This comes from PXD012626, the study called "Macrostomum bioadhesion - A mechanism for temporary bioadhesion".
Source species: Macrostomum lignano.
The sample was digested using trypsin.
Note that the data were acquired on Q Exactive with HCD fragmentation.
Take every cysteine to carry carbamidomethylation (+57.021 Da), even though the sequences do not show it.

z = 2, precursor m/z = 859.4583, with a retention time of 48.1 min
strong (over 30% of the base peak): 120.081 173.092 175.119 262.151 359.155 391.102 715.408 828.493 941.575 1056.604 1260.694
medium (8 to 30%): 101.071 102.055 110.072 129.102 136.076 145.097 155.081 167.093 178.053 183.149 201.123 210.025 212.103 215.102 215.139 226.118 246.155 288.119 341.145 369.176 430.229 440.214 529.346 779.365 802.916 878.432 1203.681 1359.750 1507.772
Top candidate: ATADVGFDLLGEGLLAR
Conf.: very high, 99%
Mods: none; Molecular formula: C76H124N20O25; Monoisotopic mass: 1716.9046 Da; Precursor error: -1.5 ppm; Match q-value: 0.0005
Fragment annotation: 1260.694: y(12) | 715.408: y(7) | 359.155: b(4) | 173.092: b(2) | 828.493: y(8) | 1056.604: y(10) | 941.575: y(9) | 175.119: y(1) | 120.081: immonium F | 226.118: b(3)-H2O | 288.119: int TAD | 529.346: y(5) | 155.081: b(2)-H2O | 1203.681: y(11) | 145.097: a(2) | 1359.750: y(13) | 246.155: y(2) | 102.055: immonium E | 215.102: int DV | 440.214: b(5)-H2O | 341.145: b(4)-H2O